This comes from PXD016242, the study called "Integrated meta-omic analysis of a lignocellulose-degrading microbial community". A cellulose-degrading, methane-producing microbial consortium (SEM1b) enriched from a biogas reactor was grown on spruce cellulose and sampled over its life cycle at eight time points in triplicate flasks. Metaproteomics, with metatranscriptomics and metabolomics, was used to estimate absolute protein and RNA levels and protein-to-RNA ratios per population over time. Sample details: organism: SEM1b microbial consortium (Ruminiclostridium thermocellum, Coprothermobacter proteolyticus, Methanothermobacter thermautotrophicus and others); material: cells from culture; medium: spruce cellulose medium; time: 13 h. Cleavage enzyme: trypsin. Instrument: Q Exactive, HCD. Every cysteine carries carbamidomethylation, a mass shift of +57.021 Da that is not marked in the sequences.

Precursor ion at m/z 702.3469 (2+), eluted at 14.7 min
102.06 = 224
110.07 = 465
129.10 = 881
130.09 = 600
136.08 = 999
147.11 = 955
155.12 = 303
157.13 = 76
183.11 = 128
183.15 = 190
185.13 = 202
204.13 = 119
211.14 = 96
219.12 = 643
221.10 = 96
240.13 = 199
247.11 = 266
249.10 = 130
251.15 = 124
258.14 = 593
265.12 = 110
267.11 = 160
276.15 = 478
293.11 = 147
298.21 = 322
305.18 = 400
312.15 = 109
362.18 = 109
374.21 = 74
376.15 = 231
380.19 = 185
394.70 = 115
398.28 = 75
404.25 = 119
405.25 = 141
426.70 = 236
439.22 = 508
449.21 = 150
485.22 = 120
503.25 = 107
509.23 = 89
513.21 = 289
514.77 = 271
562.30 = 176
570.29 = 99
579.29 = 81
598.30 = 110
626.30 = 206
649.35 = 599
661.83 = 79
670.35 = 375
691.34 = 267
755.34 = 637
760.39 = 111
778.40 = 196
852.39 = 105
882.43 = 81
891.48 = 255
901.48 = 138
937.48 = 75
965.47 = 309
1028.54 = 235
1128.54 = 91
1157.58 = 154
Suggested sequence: M[Oxidation]VEHLEPIYEK (99%)
Modifications: oxidation on M1 | Calculated monoisotopic mass: 1402.6803 Da | Mass error: -0.7 ppm | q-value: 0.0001 | Precursor neutral mass: 1402.679 Da | Order not fixed by the main ion series: M1-V2
Peak assignments: 147.11 y1, 276.15 y2, 439.22 y3, 649.35 y5, 778.40 y6, 891.48 y7, 1028.54 y8, 514.77 y8²⁺, 1157.58 y9, 579.29 y9²⁺, 247.11 b2, 376.15 b3, 513.21 b4, 626.30 b5, 755.34 b6, 852.39 b7, 426.70 b7²⁺, 965.47 b8, 1128.54 b9, 129.10 y1-H2O, 130.09 y1-NH3, 258.14 y2-H2O, 760.39 y6-H2O, 570.29 y9-H2O²⁺, 183.11 b2-CH4SO, 312.15 b3-CH4SO, 449.21 b4-CH4SO, 562.30 b5-CH4SO, 691.34 b6-CH4SO, 901.48 b8-CH4SO, 219.12 a2, 485.22 a4, 598.30 a5, 937.48 a8, 670.35 prec-CH4SO²⁺, 183.15 int(PI-CO), 211.14 int(PI), 249.10 int(EH-H2O), 251.15 int(HL), 265.12 int(YE-CO), 267.11 int(EH), 293.11 int(YE), 362.18 int(EHL-H2O), 374.21 int(PIY), 380.19 int(EHL), 503.25 int(EPIY), 509.23 int(EHLE), 102.06 immonium E, 110.07 immonium H, 136.08 immonium Y